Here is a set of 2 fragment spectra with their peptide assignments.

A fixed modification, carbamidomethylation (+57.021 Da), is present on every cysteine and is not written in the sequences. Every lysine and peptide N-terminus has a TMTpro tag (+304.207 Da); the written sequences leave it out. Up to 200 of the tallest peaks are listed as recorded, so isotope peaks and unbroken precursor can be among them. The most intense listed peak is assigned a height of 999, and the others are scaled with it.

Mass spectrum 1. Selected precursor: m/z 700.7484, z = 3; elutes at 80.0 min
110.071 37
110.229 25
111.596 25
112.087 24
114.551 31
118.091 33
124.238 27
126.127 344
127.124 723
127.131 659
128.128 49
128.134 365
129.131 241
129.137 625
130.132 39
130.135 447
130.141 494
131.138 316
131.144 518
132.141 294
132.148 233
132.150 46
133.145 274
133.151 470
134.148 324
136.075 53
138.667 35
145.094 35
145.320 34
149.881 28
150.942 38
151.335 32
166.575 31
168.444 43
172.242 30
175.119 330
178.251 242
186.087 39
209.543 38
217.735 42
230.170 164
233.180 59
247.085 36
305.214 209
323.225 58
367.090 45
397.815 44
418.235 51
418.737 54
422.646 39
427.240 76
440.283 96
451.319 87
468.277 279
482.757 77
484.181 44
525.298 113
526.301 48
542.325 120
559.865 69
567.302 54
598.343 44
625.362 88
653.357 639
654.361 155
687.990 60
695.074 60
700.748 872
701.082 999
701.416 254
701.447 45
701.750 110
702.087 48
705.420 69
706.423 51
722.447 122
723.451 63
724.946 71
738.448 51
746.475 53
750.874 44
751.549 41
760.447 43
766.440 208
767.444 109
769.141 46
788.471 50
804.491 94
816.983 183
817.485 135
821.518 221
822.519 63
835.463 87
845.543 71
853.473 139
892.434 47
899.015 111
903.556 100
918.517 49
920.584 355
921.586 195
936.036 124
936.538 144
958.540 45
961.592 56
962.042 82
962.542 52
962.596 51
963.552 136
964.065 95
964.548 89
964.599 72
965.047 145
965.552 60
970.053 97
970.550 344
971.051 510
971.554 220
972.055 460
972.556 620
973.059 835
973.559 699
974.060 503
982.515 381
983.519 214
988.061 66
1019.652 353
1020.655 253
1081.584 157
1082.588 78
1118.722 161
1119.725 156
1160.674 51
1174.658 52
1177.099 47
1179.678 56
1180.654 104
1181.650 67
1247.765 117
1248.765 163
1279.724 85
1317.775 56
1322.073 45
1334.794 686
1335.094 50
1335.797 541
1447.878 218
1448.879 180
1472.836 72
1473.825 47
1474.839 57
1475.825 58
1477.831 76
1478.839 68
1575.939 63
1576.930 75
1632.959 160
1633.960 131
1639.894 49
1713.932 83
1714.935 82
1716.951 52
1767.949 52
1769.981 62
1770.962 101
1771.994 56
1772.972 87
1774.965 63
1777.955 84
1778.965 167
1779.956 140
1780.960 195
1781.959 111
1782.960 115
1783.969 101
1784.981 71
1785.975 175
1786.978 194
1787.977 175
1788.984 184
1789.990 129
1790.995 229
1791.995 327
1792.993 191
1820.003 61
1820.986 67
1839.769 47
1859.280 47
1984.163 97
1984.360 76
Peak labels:
175.119 → y_1
722.447 → y_3
821.518 → y_4
920.584 → y_5
1019.652 → y_6
1118.722 → y_7
559.865 → y_7^2+
1247.765 → y_8
1334.794 → y_9
1447.878 → y_10
1575.939 → y_11
788.471 → y_11^2+
1632.959 → y_12
816.983 → y_12^2+
468.277 → b_1
525.298 → b_2
653.357 → b_3
766.440 → b_4
853.473 → b_5
982.515 → b_6
1081.584 → b_7
1180.654 → b_8
1279.724 → b_9
705.420 → y_3-NH3
804.491 → y_4-NH3
903.556 → y_5-NH3
1317.775 → y_9-NH3
835.463 → b_5-H2O
440.283 → a_1
625.362 → a_3
738.448 → a_4
695.074 → parent-NH3^3+
700.748 → parent^3+
186.087 → internal-GQ
746.475 → internal-VVKD
112.087 → imm R-NH3
136.075 → imm Y
305.214 → intact tag
126.127 → reporter
127.124 → reporter
127.131 → reporter
128.128 → reporter
128.134 → reporter
129.131 → reporter
129.137 → reporter
130.132 → reporter
130.135 → reporter
130.141 → reporter
131.138 → reporter
131.144 → reporter
132.141 → reporter
132.148 → reporter
132.150 → reporter
133.145 → reporter
133.151 → reporter
134.148 → reporter
526.301 → b_2 iso1
654.361 → b_3 iso1
701.082 → parent^3+ iso1
701.416 → parent^3+ iso2
701.750 → parent^3+ iso3
706.423 → y_3-NH3 iso1
723.451 → y_3 iso1
767.444 → b_4 iso1
817.485 → y_12^2+ iso1
822.519 → y_4 iso1
921.586 → y_5 iso1
983.519 → b_6 iso1
1020.655 → y_6 iso1
1082.588 → b_7 iso1
1119.725 → y_7 iso1
1181.650 → b_8 iso1
1248.765 → y_8 iso1
1335.797 → y_9 iso1
1448.879 → y_10 iso1
1576.930 → y_11 iso1
1633.960 → y_12 iso1
Likeliest peptide: YGQISEVVVVKDR
Confidence: 99%
Calculated mass: 2099.2236 Da
Mass error: -0.1 ppm
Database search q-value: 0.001
Source protein: Cold-inducible RNA-binding protein (CIRBP, Q14011)
Position in protein: 29-41
Taxon: Homo sapiens
Residues the ladder does not order: K11-D12

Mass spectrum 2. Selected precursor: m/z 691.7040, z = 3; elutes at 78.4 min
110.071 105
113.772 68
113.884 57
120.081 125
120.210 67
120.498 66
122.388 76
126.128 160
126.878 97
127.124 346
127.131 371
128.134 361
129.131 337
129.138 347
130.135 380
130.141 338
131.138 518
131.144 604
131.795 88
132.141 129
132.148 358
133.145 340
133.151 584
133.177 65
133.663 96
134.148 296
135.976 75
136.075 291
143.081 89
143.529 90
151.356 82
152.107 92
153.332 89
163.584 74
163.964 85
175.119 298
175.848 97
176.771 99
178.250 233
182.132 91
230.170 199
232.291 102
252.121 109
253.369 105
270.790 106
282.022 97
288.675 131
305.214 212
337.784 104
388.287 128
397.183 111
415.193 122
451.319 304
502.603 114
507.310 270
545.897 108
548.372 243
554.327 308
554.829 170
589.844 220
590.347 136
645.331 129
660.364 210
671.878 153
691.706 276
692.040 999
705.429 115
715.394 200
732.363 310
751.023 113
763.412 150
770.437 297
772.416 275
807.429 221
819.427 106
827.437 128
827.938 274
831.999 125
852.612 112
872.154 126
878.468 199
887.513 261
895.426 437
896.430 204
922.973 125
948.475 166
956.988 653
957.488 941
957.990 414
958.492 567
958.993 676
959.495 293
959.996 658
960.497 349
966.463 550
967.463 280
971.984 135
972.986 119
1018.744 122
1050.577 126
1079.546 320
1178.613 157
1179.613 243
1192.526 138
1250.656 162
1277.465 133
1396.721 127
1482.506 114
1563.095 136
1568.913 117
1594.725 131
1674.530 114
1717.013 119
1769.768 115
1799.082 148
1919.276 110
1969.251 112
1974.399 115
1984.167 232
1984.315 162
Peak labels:
175.119 → y_1
645.331 → y_5
732.363 → y_6
895.426 → y_7
966.463 → y_8
1079.546 → y_9
1178.613 → y_10
1396.721 → y_12
827.437 → y_14^2+
288.675 → b_2^2+
554.327 → b_7^2+
589.844 → b_8^2+
415.193 → y_3-NH3
660.364 → b_3-NH3
807.429 → b_4-NH3
878.468 → b_5-NH3
691.706 → parent^3+
120.081 → imm F
136.075 → imm Y
305.214 → intact tag
126.128 → reporter
127.124 → reporter
127.131 → reporter
128.134 → reporter
129.131 → reporter
129.138 → reporter
130.135 → reporter
130.141 → reporter
131.138 → reporter
131.144 → reporter
132.141 → reporter
132.148 → reporter
133.145 → reporter
133.151 → reporter
134.148 → reporter
554.829 → b_7^2+ iso1
590.347 → b_8^2+ iso1
896.430 → y_7 iso1
967.463 → y_8 iso1
Likeliest peptide: DRTFAVLAYSNVQER
Confidence: 99%
Calculated mass: 2072.0975 Da
Mass error: -3.6 ppm
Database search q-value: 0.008
Source protein: Protein cereblon (CRBN, Q96SW2)
Position in protein: 117-131
Taxon: Homo sapiens
Residues the ladder does not order: F4-A5, N11-E14

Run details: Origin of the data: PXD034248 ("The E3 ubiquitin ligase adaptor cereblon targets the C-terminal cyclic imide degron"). Sample: Homo sapiens. The study asks whether C-terminal cyclic imides, formed by cyclization of glutamine or asparagine, act as degrons recognized by the thalidomide-binding domain of cereblon (CRBN). Proteomics covered immunoprecipitated proteins (TMT-labelled), a recombinant protein analysed by full scan, and ubiquitylation site identification. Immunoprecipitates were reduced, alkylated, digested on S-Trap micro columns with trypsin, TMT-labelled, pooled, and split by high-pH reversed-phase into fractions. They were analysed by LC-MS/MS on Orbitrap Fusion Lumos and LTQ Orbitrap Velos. The protease used was trypsin. Note that fragmentation was by HCD.